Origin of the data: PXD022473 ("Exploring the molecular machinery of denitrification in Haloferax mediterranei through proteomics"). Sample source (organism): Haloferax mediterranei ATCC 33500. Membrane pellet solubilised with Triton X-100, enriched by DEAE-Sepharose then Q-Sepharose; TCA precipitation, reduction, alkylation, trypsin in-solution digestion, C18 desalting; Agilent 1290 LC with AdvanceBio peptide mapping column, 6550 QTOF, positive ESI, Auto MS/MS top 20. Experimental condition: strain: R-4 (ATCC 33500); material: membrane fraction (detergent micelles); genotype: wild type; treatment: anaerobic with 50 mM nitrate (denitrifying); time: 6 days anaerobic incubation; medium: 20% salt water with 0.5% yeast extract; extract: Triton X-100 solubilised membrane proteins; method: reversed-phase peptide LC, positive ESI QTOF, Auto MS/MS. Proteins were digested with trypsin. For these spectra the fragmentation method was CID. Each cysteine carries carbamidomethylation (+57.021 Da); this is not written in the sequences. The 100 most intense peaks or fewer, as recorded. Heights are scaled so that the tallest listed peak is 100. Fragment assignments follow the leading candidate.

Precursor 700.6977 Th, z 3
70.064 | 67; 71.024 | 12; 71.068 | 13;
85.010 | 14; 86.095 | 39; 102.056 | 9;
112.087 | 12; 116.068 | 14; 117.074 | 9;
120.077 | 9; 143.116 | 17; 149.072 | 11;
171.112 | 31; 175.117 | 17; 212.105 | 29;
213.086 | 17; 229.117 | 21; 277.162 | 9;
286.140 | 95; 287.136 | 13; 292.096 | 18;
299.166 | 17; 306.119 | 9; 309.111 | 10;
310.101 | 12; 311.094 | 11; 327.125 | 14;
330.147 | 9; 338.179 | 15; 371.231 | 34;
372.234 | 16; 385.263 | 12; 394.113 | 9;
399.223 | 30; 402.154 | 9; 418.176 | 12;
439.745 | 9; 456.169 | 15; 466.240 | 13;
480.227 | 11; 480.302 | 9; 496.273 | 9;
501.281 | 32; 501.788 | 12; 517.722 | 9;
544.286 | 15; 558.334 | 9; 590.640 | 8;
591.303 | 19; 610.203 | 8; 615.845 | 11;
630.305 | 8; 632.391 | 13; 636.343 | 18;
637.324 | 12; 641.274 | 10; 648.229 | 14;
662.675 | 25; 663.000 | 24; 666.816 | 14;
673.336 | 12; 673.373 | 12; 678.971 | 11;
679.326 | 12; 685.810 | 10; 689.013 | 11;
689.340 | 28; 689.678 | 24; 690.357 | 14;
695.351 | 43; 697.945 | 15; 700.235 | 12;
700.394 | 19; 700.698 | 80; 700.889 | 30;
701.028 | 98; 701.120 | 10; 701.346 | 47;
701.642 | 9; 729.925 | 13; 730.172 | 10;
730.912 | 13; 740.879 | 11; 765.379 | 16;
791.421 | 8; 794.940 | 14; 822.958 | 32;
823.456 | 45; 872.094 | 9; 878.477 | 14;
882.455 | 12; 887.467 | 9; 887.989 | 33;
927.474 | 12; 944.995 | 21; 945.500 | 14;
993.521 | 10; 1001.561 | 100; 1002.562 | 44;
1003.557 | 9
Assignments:
- y1 +R, 175.117
- y2 +Y, 338.179
- y3 +Q, 466.240
- y5 +AV, 636.343
- y6 +E, 765.379
- y7 +I, 878.477
- y7²⁺, 439.745
- y8²⁺ +L, 496.273
- y11²⁺ +RPT, 673.373
- y12²⁺ +L, 729.925
- y14²⁺ +GE, 822.958
- y15²⁺ +E, 887.467
- y16²⁺ +D, 944.995
- y17²⁺ +P, 993.521
- y17³⁺, 662.675
- b2 +NP, 212.105
- b3 +D, 327.125
- b4 +E, 456.169
- b3-NH3, 310.101
- PDEGEL internal, 641.274
- P immonium, 70.064
- L/I immonium, 86.095
- R-NH3 immonium, 112.087
- P immonium+i, 71.068
- y14²⁺+i, 823.456
- y16²⁺+i, 945.500
Suggested sequence: NPDEGELRPTLIEAVQYR
Probability correct: 0.99
Mods: none | Chemical formula: C91H146N26O31 | Intensity explained: 26% | Backbone bonds with an ion: 13 of 17 | From protein: 2-oxo acid dehydrogenase (pdhA1, I3R8Q6) | Residues: 242-259 | Stretches of unproven order: G5-E6, R8-T10, A14-V15
Probably mixed in: VADLPLTVESVTR, 2+, precursor 700.40. Ions: b2 171.112, b3 286.140, b4 399.223, y5 591.303, y7 791.421, y9 1001.561